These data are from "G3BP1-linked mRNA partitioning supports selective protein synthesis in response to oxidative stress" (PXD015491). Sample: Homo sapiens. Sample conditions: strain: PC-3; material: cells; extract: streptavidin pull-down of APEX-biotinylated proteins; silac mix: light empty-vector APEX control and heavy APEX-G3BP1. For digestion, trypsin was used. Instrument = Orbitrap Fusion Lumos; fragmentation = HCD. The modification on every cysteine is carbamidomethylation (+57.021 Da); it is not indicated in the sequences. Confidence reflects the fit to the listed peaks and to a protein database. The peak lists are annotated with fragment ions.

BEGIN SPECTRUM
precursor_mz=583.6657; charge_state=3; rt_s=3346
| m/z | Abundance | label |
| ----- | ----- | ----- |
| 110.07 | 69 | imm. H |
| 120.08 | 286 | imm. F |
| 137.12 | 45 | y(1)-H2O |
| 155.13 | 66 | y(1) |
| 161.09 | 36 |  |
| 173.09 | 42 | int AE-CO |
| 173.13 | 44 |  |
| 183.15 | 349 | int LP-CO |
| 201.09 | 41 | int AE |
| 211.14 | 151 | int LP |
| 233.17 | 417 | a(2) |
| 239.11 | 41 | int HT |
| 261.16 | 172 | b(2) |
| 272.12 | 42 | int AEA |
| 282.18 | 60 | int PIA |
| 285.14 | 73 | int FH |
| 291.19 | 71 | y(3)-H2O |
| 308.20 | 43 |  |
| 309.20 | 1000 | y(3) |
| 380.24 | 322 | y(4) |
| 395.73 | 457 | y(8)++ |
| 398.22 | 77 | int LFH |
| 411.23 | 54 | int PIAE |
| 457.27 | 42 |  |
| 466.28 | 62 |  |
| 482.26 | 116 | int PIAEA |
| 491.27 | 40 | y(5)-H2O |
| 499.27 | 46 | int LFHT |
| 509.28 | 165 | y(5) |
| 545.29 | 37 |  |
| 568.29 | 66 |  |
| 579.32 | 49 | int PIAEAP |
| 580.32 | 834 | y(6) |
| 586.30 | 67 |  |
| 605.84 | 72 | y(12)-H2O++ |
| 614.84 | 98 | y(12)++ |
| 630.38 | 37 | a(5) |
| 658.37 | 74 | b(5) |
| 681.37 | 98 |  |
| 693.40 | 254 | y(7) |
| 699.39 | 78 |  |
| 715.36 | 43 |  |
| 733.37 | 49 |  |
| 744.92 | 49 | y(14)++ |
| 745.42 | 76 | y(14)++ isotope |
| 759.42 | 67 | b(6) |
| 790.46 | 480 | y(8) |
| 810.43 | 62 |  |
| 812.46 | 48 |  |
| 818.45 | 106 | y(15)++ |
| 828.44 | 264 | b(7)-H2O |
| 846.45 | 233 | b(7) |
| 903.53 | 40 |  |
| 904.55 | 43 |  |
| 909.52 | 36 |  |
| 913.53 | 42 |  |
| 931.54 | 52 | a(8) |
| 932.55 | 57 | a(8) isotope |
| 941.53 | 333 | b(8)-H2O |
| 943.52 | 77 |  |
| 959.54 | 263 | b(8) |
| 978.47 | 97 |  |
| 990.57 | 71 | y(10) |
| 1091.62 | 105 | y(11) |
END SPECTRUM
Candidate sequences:
#1 LFLFHTSLPIAEAPGK[+8.0142] - firm, 99%
Modifications: a heavy SILAC label on K16 | Chemical formula: C78[13C]6H129N17[15N]2O21 | Theoretical neutral mass: 1747.9752 Da | Share of listed intensity explained: 88% | Cleavages seen: 13 of 15 | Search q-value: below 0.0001 | Taxon: Homo sapiens